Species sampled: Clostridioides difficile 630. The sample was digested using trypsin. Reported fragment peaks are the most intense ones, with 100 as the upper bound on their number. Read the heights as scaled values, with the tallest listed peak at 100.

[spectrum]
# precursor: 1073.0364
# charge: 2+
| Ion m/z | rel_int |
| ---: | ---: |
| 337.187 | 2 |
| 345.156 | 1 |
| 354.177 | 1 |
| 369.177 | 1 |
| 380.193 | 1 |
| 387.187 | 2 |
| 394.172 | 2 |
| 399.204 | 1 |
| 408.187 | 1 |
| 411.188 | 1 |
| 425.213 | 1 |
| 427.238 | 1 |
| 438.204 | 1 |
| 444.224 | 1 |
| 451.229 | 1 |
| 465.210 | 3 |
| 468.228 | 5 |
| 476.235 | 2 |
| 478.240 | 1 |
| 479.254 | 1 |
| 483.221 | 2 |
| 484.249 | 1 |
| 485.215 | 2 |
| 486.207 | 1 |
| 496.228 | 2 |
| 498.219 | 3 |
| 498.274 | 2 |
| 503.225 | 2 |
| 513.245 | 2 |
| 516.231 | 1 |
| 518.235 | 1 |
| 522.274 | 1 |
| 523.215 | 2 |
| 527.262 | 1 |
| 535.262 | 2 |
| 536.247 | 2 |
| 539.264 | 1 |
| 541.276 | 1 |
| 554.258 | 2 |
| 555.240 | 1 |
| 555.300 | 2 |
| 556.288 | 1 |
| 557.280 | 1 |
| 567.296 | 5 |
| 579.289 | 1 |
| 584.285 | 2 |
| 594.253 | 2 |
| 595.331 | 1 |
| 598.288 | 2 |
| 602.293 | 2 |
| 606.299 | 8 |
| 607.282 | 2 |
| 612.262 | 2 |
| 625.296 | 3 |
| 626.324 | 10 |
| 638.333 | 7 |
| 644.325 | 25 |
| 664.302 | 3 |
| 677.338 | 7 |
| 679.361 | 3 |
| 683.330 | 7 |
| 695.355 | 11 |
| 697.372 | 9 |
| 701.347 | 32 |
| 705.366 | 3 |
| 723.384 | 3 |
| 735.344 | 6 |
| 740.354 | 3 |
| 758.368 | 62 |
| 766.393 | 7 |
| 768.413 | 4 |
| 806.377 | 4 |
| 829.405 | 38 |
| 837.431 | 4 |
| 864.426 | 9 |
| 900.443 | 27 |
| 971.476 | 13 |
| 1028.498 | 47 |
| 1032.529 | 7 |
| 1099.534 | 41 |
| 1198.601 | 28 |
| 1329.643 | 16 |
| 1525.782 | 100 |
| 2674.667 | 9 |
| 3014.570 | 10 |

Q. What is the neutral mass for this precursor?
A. Applying (m/z − 1.00728) × 2 yields 2144.058 Da.

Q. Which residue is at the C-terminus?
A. K = lysine.

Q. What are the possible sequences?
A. FGVSASAPVMVAGAAAGGPAAEEK
Certainty: 99%
Alternative assignments: none

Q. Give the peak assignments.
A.
m/z 1525.782: y17
m/z 758.368: y8
m/z 1028.498: y12
m/z 1099.534: y13
m/z 829.405: y9
m/z 701.347: y7
m/z 1198.601: y14
m/z 900.443: y10
m/z 644.325: y6
m/z 1329.643: y15
m/z 971.476: y11
m/z 683.330: y7-H2O
m/z 740.354: y8-H2O
m/z 498.219: internal PAAEE
m/z 476.235: y4
m/z 602.293: b7-H2O
m/z 387.187: y3-H2O
m/z 498.274: internal PVMVA
m/z 427.238: internal PVMV
m/z 369.177: internal PAAE
m/z 444.224: b5-H2O
m/z 399.204: internal APVM